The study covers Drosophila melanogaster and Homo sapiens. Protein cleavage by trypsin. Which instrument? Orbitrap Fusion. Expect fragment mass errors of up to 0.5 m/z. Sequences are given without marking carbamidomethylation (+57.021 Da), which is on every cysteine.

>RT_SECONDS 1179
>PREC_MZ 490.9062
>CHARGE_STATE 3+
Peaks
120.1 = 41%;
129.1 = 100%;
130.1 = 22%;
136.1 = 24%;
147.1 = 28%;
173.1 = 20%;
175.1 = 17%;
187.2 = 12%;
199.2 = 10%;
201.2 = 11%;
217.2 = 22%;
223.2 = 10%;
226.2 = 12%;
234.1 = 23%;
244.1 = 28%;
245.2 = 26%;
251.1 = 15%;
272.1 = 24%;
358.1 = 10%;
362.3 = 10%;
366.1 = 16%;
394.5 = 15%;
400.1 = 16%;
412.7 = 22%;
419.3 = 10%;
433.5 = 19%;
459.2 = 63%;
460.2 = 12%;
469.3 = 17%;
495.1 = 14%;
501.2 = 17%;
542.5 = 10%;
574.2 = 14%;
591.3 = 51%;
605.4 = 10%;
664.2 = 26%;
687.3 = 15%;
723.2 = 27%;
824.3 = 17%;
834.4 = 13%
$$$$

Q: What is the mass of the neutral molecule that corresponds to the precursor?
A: The calculation (m/z − 1.00728) × 3 returns 1469.697 Da.

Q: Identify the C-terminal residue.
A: K, lysine.

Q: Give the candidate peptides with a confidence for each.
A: ECPFLHIDPQSK (very high)

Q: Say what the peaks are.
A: imm F = 120.1 | y1-H2O = 129.1 | y1 = 147.1 | y2 = 234.1 | b2-H2O = 272.1 | y3 or y9³⁺ = 362.3 | y7²⁺ = 412.7 | y4 = 459.2 | y4 isotope = 460.2 | y8²⁺ = 469.3 | y5 = 574.2 | y10²⁺ = 591.3 | y6 = 687.3 | y7 = 824.3